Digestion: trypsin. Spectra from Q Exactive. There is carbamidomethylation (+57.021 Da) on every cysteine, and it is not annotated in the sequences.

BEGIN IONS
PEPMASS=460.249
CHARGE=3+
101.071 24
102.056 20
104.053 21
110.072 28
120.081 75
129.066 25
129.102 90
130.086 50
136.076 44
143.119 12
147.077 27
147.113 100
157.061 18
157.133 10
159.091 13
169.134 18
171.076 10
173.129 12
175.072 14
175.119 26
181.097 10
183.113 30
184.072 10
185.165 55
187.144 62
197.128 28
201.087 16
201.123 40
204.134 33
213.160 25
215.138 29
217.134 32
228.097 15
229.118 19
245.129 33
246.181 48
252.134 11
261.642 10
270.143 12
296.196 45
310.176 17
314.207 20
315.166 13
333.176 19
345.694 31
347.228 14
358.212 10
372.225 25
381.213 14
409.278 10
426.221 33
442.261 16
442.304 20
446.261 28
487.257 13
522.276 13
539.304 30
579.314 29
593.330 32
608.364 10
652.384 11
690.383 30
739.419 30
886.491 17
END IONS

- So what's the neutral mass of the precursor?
  Computed: 1377.725 Da. Method: (m/z − 1.00728) × 3.

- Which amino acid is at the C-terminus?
  Lysine (K)

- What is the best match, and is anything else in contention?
  IVTIMQNPTAYK
Confidence in the match: very strong, 99%

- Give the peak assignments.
  101.07 immonium Q, 104.05 immonium M, 129.10 y1-H2O, 130.09 y1-NH3, 136.08 immonium Y, 147.08 y2-NH3²⁺, 147.11 y1, 185.17 a2, 213.16 b2, 252.13 int. PTA-H2O, 270.14 int. PTA, 296.20 b3-H2O, 310.18 y2, 314.21 b3, 381.21 y3, 409.28 b4-H2O, 579.31 y5

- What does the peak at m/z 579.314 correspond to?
  The ion at m/z 579.314 is y5, corresponding to the last 5 residues (PTAYK), charge 1+.

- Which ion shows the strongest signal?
  The m/z 147.113 peak is y1, meaning the last residue (K), charge 1+.